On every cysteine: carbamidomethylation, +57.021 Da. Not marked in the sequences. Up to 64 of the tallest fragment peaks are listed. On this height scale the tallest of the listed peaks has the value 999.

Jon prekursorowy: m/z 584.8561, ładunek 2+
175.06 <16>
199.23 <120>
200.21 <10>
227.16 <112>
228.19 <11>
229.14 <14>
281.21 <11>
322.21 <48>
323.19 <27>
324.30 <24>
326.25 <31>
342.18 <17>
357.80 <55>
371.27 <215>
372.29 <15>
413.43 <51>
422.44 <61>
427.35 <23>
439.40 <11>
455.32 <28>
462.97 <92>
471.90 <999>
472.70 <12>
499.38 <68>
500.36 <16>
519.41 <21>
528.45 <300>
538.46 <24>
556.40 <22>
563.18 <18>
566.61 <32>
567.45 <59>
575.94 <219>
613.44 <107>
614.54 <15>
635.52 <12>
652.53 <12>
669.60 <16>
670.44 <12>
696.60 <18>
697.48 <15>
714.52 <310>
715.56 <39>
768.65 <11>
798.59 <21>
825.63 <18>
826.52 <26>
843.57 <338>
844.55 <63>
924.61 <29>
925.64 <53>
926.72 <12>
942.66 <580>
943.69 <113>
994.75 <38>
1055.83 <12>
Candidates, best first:
  IIVETNKPVR (confidence 0.70)
  LLVETNKPVR (confidence 0.30)
Neutral mass: 1167.698 Da
Marked peaks for the first candidate:
ion	m/z
a(2)	199.23
b(2)	227.16
b(3)	326.25
y(6)^2	357.80
y(3)	371.27
y(3) 13C	372.29
y(7)-H2O^2	413.43
y(7)^2	422.44
a(4)	427.35
b(4)	455.32
y(8)-H2O^2	462.97
y(8)^2	471.90
y(4)	499.38
y(4) 13C	500.36
y(9)-H2O^2	519.41
y(9)^2	528.45
b(5)-H2O	538.46
b(5)	556.40
precursor-H2O^2	575.94
y(5)	613.44
y(5) 13C	614.54
y(6)	714.52
y(6) 13C	715.56
b(7)	798.59
y(7)-NH3	826.52
y(7)	843.57
y(7) 13C	844.55
y(8)-H2O	924.61
y(8)-NH3	925.64
y(8)-NH3 13C	926.72
y(8)	942.66
y(8) 13C	943.69
b(9)	994.75

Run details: Species: Staphylococcus aureus subsp. aureus str. Newman. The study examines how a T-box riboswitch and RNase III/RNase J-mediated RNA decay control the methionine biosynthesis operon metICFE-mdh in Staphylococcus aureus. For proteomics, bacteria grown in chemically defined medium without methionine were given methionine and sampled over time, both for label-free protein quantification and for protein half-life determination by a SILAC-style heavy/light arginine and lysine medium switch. Sample conditions: strain: Newman; material: cells; medium: chemically defined medium without methionine; treatment: methionine addition after methionine deprivation; dose: 10 mM methionine. The peptides come from proteins digested with trypsin. Fragment m/z values are accurate only to about 0.5.